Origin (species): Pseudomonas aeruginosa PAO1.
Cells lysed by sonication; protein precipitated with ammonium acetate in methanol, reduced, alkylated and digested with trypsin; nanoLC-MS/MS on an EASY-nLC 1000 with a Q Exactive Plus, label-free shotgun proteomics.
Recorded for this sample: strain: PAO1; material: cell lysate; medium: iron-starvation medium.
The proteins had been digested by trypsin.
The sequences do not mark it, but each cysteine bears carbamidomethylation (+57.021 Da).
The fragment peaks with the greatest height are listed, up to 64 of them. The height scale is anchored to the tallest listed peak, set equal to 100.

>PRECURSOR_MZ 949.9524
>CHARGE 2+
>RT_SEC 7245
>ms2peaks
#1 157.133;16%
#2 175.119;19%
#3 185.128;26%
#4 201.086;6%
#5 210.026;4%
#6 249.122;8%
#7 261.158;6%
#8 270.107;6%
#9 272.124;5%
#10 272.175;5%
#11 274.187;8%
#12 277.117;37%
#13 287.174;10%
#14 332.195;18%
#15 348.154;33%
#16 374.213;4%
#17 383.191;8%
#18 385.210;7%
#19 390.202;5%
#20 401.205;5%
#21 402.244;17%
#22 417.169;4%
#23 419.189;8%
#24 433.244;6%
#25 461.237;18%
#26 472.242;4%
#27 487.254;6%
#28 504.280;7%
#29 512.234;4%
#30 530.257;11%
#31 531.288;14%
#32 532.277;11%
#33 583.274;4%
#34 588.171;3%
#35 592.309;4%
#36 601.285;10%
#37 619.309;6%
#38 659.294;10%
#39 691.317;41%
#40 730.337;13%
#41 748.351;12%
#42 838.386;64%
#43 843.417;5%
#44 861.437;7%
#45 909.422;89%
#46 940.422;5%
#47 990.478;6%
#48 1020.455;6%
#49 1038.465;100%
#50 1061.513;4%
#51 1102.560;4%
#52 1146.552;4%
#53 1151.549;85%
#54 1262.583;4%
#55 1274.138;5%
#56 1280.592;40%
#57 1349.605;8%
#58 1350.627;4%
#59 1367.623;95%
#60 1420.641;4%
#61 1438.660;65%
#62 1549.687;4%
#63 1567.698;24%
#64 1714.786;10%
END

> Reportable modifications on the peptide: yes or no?
None.

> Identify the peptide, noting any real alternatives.
1) ALFEASELEAFCEQVR	99%

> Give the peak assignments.
157.133 a2+ | 175.119 y1+ | 185.128 b2+ | 201.086 int. EA | 249.122 int. FE-CO | 261.158 int. LF | 274.187 y2+ | 277.117 int. FE | 332.195 b3+ | 348.154 int. FEA | 390.202 int. LFE | 401.205 int. ASEL | 402.244 y3+ | 433.244 a4+ | 461.237 b4+ | 504.280 a5+ | 531.288 y4+ | 532.277 b5+ | 619.309 b6+ | 691.317 y5+ | 730.337 b7-H2O+ | 748.351 b7+ | 838.386 y6+ | 843.417 b8-H2O+ | 861.437 b8+ | 909.422 y7+ | 990.478 b9+ | 1020.455 y8-H2O+ | 1038.465 y8+ | 1061.513 b10+ | 1151.549 y9+ | 1262.583 y10-H2O+ | 1280.592 y10+ | 1349.605 y11-H2O+ | 1367.623 y11+ | 1420.641 y12-H2O+ | 1438.660 y12+ | 1549.687 y13-H2O+ | 1567.698 y13+

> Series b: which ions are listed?
b2, b3, b4, b5, b6, b7, b8, b9 and b10.

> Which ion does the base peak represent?
The signal at m/z 1038.465 corresponds to y8+, namely the last 8 residues (EAFCEQVR), charge 1+.